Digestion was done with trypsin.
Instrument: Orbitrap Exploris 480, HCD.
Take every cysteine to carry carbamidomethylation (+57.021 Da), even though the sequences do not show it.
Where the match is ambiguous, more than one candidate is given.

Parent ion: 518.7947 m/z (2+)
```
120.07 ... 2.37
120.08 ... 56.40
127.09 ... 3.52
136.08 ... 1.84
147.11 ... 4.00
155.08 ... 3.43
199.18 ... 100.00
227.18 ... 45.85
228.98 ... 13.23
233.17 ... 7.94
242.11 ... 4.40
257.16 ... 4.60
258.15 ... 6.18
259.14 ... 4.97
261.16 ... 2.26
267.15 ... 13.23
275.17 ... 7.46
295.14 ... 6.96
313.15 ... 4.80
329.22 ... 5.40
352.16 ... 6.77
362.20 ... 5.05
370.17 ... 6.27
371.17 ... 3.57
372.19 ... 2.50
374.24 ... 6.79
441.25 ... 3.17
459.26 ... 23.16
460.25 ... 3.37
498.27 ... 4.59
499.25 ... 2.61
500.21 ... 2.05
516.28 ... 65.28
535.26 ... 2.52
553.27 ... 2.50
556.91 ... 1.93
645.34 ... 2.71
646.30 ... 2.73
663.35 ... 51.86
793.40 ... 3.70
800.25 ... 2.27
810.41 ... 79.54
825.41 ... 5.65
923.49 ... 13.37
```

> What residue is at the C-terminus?
Lysine, K.

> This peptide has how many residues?
Number of residues: 9.

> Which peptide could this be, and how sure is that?
LLFFGPSQK 99%

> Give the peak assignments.
199.18 (a2), 810.41 (y7), 516.28 (y5), 120.08 (imm. F), 663.35 (y6), 227.18 (b2), 459.26 (y4), 923.49 (y8), 267.15 (int. FF-CO), 233.17 (int. LF-CO), 275.17 (y2), 295.14 (int. FF), 374.24 (b3), 352.16 (int. FFG), 370.17 (int. GPSQ), 258.15 (y2-NH3), 362.20 (y3), 313.15 (int. PSQ), 257.16 (y2-H2O), 498.27 (y5-H2O), 242.11 (int. GPS), 147.11 (y1), 127.09 (int. GP-CO), 155.08 (int. GP), 441.25 (y4-H2O), 645.34 (y6-H2O), 499.25 (y5-NH3), 261.16 (int. LF)

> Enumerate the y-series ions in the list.
y1, y2, y3, y4, y5, y6, y7 and y8.

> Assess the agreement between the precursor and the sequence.
theoretical_mz=518.7949; error=-0.5 ppm.